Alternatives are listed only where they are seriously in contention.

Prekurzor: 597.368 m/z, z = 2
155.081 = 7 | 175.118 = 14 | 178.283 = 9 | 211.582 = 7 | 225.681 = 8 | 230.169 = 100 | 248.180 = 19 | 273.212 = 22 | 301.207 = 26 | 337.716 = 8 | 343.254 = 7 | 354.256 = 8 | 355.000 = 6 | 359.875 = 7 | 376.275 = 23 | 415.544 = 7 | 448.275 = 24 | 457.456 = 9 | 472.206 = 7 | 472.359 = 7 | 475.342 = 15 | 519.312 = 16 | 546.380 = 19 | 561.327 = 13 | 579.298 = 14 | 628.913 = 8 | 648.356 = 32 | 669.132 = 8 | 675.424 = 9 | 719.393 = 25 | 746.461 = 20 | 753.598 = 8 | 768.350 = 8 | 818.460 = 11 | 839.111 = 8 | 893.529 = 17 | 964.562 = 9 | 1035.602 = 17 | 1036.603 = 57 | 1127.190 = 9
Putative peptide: (+229.16)-AFAEAVK(+229.16) - almost certain
Modifications: a TMT 6/10/11-plex tag on the N-terminus and a TMT 6/10/11-plex tag on K7; Matched intensity: 55%; Backbone bonds with an ion: 6 of 6; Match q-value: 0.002; Species: Mus musculus; Precursor neutral mass: 1192.721 Da
Marked peaks:
mz,ion
230.169,tag ion
273.212,a1
301.207,b1
376.275,y1
448.275,b2
475.342,y2
519.312,b3
546.380,y3
648.356,b4
675.424,y4
719.393,b5
746.461,y5
818.460,b6
893.529,y6

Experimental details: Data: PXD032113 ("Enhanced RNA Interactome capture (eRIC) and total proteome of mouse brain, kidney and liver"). Source organism: Mus musculus. The sample: strain: C57BL/6J; genotype: wild type. Enzymatic digestion was performed using trypsin. Run on Orbitrap Fusion Lumos.